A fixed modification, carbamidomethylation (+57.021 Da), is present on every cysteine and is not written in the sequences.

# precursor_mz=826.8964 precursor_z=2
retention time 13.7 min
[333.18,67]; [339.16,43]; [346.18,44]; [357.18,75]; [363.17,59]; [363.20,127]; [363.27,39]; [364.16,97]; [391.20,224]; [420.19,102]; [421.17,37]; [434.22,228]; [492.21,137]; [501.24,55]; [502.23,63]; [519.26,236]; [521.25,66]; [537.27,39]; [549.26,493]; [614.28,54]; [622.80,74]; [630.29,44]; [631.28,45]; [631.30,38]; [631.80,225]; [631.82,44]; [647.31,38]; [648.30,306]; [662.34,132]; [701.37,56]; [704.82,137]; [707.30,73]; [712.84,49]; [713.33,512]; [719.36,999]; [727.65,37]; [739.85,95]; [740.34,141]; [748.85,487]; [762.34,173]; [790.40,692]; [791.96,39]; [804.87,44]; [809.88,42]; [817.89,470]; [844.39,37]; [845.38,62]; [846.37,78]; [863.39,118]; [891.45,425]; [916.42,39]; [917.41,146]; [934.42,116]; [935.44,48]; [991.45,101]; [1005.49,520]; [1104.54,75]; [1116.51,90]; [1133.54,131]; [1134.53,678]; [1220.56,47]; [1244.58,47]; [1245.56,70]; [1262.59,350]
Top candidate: GVAYQQ[Deamidated]NTAGLDTDAK (almost certain, 99%)
Modifications: deamidation on Q6; Formula: C69H109N19O28; Error: +5.6 ppm; Explained intensity: 87%; Backbone bonds with an ion: 12 of 15
Labelled peaks: y3 +DAK (333.18), y4 +T (434.22), y5 +D (549.26), y6 +L (662.34), y7 +G (719.36), y8 +A (790.40), y9 +T (891.45), y10 +N (1005.49), y11 +Q[Deamidated] (1134.53), y12 +Q (1262.59), y12++ (631.80), y13++ +Y (713.33), y14++ +A (748.85), b4 (391.20), b5 +Q (519.26), b6 +Q[Deamidated] (648.30), b7 +N (762.34), b8 +T (863.39), b9 +A (934.42), b10 +G (991.45), b11 +L (1104.54), y11-H2O (1116.51), y12-H2O (1244.58), y12-NH3 (1245.56), y13-NH3++ (704.82), y14-H2O++ (739.85), y14-NH3++ (740.34), b5-H2O (501.24), b5-NH3 (502.23), b6-H2O (630.29), b6-NH3 (631.28), b8-H2O (845.38), b8-NH3 (846.37), b9-H2O (916.42), b9-NH3 (917.41), a4 (363.20), prec-H2O++ (817.89), int. AGLD (357.18), int. AYQ (363.17), int. AYQQ[Deamidated] (492.21)

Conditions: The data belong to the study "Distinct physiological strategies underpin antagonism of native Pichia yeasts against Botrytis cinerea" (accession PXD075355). Species in the dataset: Pichia kudriavzevii and Pichia kluyveri. Conditions of this sample: material: cells from culture; treatment: mono-culture. The digesting enzyme was trypsin. The instrument in this experiment was timsTOF Pro.